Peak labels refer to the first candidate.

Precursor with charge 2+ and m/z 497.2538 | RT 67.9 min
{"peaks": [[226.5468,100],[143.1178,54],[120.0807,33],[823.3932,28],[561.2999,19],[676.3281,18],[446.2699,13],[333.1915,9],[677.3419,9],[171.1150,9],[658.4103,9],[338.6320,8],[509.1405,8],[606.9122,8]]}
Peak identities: {"143.1178": "a2", "120.0807": "immonium F", "823.3932": "y7", "561.2999": "y5", "676.3281": "y6", "446.2699": "y4", "333.1915": "y3", "171.1150": "b2"}
Suggested sequence: GIFDDLGTR (prob. 0.99)
Chemical formula: C43H68N12O15 | Calculated mass: 992.4927 Da | Share of listed intensity explained: 57% | Precursor neutral mass: 992.493 Da | Stretches of unproven order: G1-I2, G7-R9

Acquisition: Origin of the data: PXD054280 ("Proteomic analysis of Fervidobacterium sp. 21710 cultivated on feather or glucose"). The study asks which enzymes the thermophilic anaerobic bacterium Fervidobacterium sp. 21710 uses to degrade chicken feather keratin. Cells were grown with feather or glucose as sole carbon source, and both the cellular proteome and the exoproteome were analysed by label-free shotgun proteomics and compared between feather and glucose cultures. Proteins extracted by bead-beating, short SDS-PAGE migration, single band excised, cysteines alkylated, trypsin digestion; peptides analysed on Orbitrap Exploris 480 in data-dependent mode; spectral counting. Conditions of this sample: organism: Fervidobacterium sp; strain: DSM 21710; genome: CP126500. Digestion was done with trypsin. The instrument in this experiment was Orbitrap Exploris 480.